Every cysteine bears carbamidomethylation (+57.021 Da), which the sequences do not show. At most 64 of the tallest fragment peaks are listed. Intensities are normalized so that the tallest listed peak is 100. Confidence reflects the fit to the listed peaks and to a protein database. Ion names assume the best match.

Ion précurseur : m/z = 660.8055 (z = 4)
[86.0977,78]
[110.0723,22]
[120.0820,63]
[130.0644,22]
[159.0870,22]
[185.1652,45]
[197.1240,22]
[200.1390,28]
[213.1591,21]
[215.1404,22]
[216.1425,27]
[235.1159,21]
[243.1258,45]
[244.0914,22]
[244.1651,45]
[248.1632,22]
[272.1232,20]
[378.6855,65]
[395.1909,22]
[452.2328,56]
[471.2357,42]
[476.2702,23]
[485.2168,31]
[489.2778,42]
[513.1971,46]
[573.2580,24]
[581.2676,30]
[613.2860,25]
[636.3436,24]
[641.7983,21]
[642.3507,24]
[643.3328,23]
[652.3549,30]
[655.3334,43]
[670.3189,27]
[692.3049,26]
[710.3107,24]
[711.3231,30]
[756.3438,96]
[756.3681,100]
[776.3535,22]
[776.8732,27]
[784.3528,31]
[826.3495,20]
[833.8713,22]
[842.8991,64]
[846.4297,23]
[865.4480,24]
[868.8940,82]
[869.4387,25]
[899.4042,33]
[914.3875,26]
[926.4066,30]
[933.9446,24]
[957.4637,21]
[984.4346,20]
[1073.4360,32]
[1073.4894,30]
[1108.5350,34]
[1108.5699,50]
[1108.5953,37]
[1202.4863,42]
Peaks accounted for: y4 = 452.2328; y5 +E = 581.2676; y6 +E = 710.3107; y9 +FTD = 1073.4360; y10 +E = 1202.4863; b4 = 471.2357; b7 +PSE = 784.3528; b9 +EA = 984.4346; b12^2 +QNL = 670.3189; y6-H2O = 692.3049; y13-NH3^2 = 756.3438; b13-NH3^2 = 711.3231; a7 = 756.3681; imm L/I = 86.0977; imm F = 120.0820
ID: ARENPSEEAQNLVEFTDEEGYGR
Confidence in the match: 0.90
Matched intensity: 33%
Cleavages seen: 9 of 22
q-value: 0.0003
Protein match: Splicing factor 3A subunit 3 (SF3A3, Q12874)
Protein's organism: Homo sapiens
Neutral mass: 2639.193 Da
Residues the ladder does not order: A1-N4, P5-E7, E8-A9, Q10-L12, F15-D17, G20-R23

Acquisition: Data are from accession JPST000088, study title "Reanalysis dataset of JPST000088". The sample was sourced from Homo sapiens. Raw data were re-searched with three search engines and a combined score under target-decoy FDR control. Runs are repeated analyses of the same fibroblast line, with no experimental groups. Human dermal fibroblast proteome digested, analysed without prefractionation on a two-meter-long monolithic silica C18 capillary column coupled to a TripleTOF 5600; searched with ProteinPilot, X!Tandem and Comet at 1% FDR. The protease used was trypsin. Mass spectrometer used: TripleTOF 5600.